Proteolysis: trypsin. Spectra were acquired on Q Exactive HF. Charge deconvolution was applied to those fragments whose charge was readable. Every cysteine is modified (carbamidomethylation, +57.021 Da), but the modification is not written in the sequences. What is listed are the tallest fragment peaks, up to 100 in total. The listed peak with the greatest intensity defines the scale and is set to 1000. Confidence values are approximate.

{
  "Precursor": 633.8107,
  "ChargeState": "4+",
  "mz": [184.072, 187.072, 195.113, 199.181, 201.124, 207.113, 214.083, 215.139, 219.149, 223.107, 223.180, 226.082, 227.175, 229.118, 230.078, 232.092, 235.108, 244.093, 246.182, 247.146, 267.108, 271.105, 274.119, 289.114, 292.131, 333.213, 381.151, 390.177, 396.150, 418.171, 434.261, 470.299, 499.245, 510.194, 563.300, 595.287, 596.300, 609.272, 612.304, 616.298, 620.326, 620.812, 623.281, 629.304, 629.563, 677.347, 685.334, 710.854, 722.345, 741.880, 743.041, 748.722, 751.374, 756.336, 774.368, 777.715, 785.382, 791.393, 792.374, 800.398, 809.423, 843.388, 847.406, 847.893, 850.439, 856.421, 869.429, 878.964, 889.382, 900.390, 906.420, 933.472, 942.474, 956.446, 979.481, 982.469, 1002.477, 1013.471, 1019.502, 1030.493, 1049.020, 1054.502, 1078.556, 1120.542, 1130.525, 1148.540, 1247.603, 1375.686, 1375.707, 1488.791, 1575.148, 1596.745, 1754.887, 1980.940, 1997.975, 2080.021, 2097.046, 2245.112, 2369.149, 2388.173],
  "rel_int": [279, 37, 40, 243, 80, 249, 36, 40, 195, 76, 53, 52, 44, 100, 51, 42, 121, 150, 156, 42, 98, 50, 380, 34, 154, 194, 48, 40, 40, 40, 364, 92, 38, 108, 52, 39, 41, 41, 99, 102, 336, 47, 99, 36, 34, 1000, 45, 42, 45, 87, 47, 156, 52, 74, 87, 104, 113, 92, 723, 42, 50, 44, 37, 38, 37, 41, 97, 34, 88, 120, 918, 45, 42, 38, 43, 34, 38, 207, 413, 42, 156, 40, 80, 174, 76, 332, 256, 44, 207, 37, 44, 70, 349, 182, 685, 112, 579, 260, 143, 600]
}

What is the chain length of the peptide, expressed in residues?
It contains 24 residues.

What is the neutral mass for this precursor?
Result 2531.214 Da; calc: (m/z − 1.00728) × 4.

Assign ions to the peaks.
y2 246.182; y3 333.213; y4 434.261; y5 563.300; y6 620.326; y7 677.347; y8 792.374; y9 906.420; y10 1019.502; y11 1148.540; y12 1247.603; y13 1375.707; y14 1488.791; y15^2 809.423; y16 1754.887; y17^2 942.474; y18 1997.975; y19 2097.046; y19^2 1049.020; y21^3 777.715; y22 2388.173; b4 289.114; y8-H2O 774.368; y9-NH3 889.382; y10-NH3 1002.477; y11-H2O 1130.525; y16-NH3^2 869.429; y17-H2O^2 933.472; y18-NH3 1980.940; y19-NH3 2080.021; b3-H2O 184.072; b4-H2O 271.105; b5-H2O 418.171; precursor-H2O^4 629.304; internal GE 187.072; internal VE-CO 201.124; internal SF-CO 207.113; internal SGS-H2O 214.083; internal FV-CO 219.149; internal NE-H2O 226.082; internal VE 229.118; internal ND 230.078; internal SGS 232.092; internal SF 235.108; internal NE 244.093; internal FV 247.146; internal EH 267.108; internal GSF-H2O 274.119; internal GSF 292.131; internal NEH 381.151; internal EHE 396.150; internal EIKV 470.299; internal NEHE 510.194

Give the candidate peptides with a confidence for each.
GSGSFVNEHEIKVELNDGGETSVK
Confidence: 99%

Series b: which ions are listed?
b4.

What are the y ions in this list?
y2, y3, y4, y5, y6, y7, y8, y9, y10, y11, y12, y13, y14, y15, y16, y17, y18, y19, y21 and y22.

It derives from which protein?
Dihydrolipoyl dehydrogenase (BJF96_g10033, A0A2J8D0L6), residues 153 to 176.

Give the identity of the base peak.
The annotation at m/z 677.347 is y7, which stands for the last 7 residues (GGETSVK), charge 1+.